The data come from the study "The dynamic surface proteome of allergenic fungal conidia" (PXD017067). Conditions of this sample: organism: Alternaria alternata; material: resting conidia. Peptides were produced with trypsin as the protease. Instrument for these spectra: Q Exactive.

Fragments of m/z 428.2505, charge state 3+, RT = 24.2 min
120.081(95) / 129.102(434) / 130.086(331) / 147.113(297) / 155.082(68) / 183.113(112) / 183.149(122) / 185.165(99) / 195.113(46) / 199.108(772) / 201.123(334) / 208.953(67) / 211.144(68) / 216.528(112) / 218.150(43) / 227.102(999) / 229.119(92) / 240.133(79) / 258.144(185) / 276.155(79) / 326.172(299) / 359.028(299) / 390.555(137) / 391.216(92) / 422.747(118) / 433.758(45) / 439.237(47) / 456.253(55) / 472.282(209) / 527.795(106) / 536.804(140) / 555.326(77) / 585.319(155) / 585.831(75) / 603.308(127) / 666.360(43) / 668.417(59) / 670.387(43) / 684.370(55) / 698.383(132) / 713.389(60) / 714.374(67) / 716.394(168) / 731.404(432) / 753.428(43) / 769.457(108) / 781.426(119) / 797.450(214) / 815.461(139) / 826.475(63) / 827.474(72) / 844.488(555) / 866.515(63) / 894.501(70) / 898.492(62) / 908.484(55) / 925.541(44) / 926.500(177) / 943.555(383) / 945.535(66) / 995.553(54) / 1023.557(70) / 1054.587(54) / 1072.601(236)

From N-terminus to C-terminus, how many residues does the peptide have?
Residue count: 11.

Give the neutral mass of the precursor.
1281.730 Da. Working: subtract the proton mass 1.00728 from the m/z, then multiply by 3.

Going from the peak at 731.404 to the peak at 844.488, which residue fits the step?
The step is 113.084; leucine or isoleucine (L/I) has residue mass 113.084 and matches it.

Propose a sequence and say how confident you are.
IPEVIGREIEK
Match probability: 0.99
Other possibilities: -

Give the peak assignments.
y1-H2O at 129.102, y1-NH3 at 130.086, y1 at 147.113, a2 at 183.149, b2 at 211.144, y2-H2O at 258.144, y2 at 276.155, internal PEV at 326.172, y10+++ at 390.555, y7++ at 422.747, b8-NH3++ at 439.237, internal IGRE at 456.253, y8++ at 472.282, y9-H2O++ at 527.795, y9++ at 536.804, y6-H2O at 713.389, y6-NH3 at 714.374, y6 at 731.404, y7-H2O at 826.475, y7 at 844.488, b8 at 894.501, y8-H2O at 925.541, y8 at 943.555, y9-H2O at 1054.587, y9 at 1072.601